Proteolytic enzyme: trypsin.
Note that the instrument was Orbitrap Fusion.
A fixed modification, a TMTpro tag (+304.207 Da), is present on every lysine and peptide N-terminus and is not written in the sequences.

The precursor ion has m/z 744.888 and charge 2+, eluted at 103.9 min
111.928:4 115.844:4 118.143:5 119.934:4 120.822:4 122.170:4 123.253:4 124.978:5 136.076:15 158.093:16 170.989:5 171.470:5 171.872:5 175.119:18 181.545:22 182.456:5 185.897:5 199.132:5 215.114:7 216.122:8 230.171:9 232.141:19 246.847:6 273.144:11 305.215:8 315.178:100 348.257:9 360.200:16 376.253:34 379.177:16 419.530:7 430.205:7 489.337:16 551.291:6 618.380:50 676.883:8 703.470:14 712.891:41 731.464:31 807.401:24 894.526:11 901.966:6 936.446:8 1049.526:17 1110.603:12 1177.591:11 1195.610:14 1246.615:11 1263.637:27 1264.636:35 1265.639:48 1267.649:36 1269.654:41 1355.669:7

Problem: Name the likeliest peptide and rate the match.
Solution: AIEIYTDM(ox)GR (firm, 99%)

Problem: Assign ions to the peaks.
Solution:
* 315.178 = y3-CH4SO
* 618.380 = b3
* 712.891 = parent-CH4SO++
* 376.253 = b1
* 731.464 = b4
* 807.401 = y7-CH4SO
* 232.141 = y2
* 175.119 = y1
* 1049.526 = y9-CH4SO
* 158.093 = y1-NH3
* 379.177 = y3
* 489.337 = b2
* 136.076 = immonium Y
* 703.470 = a4
* 1110.603 = b7
* 894.526 = b5
* 348.257 = a1
* 305.215 = cleaved tag
* 936.446 = y8-CH4SO
* 430.205 = y4-CH4SO
* 215.114 = y2-NH3

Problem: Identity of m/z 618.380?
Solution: The peak at m/z 618.380 is assigned to b3, which represents the first 3 residues (AIE), charge 1+.

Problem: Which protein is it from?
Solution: Alpha-soluble NSF attachment protein (Napa, Q9DB05), residues 107 to 116.

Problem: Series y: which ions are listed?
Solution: y1, y2 and y3.

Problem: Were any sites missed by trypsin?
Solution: Count: 0.